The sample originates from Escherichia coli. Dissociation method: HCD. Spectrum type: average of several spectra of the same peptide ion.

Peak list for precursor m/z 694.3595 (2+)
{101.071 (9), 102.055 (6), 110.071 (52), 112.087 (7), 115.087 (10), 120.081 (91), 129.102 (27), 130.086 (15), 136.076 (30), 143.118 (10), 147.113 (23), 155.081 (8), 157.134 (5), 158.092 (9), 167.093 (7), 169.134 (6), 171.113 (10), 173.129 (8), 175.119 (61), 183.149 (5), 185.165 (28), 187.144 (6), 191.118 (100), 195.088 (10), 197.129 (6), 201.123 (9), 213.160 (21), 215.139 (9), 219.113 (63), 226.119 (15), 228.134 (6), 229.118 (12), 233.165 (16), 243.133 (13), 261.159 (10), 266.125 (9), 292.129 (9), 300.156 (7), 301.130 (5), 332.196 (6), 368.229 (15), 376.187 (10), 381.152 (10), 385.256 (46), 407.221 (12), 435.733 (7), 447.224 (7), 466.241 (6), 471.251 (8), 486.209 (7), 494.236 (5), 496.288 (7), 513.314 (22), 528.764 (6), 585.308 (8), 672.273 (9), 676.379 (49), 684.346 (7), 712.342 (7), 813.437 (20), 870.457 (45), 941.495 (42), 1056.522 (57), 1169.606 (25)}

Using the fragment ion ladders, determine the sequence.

At charge 2+, a precursor m/z of 694.3595 gives a neutral mass of 1386.704 Da.

y ladder as read from the C-terminus, with water plus a proton (19.018) as the base:
y1 175.119: +156.101 = R
y3 385.256: +210.137 = possibly L/I + P (order not shown)
y4 513.314: +128.058 = Q
y5 676.379: +163.065 = Y
y6 813.437: +137.058 = H
y7 870.457: +57.020 = G
y8 941.495: +71.038 = A
y9 1056.522: +115.027 = D
y10 1169.606: +113.084 = L/I
Going from the last y ion to the whole peptide (MH+): 218.11 = possibly A + F (order not shown)

Here is the b series, read from the N-terminus and starting from a proton (1.007):
b2 219.113: +218.106 = possibly A + F (order not shown)
b3 332.196: +113.083 = L/I
b4 447.224: +115.028 = D
b 712.342: +265.118 = possibly H + Q (order not shown)

These steps get as far as [218.106]LDAGHYQ[210.137]R, leaving the gaps open. L is written for L/I.

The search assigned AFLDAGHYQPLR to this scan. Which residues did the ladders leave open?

- AF: calculated 218.106, observed 218.106
- PL: calculated 210.137, observed 210.137
Its calculated mass is 1386.704 Da, and the precursor gives 1386.704.

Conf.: near certain
Assignments: 191.118 [a2], 120.081 [imm F], 219.113 [b2], 175.119 [y1], 1056.522 [y9], 110.071 [imm H], 676.379 [y5], 385.256 [y3], 870.457 [y7], 941.495 [y8], 136.076 [imm Y], 1169.606 [y10], 513.314 [y4], 813.437 [y6], 233.165 [FL-CO internal], 368.229 [y3-NH3], 226.119 [QP internal], 229.118 [LD internal], 407.221 [y6 2+], 381.152 [DAGH internal], 195.088 [GH internal], 261.159 [FL internal], 376.187 [FLD internal], 201.123 [LD-CO internal], 266.125 [AGH internal], 101.071 [imm Q], 158.092 [y1-NH3], 292.129 [YQ internal], 471.251 [y8 2+], 585.308 [y10 2+], 684.346 [a7], 447.224 [b4], 300.156 [LDA internal], 167.093 [GH-CO internal], 112.087 [imm R-NH3], 435.733 [y7 2+], 496.288 [y4-NH3], 486.209 [GHYQ internal], 712.342 [b7], 332.196 [b3], 528.764 [y9 2+], 301.130 [HY internal]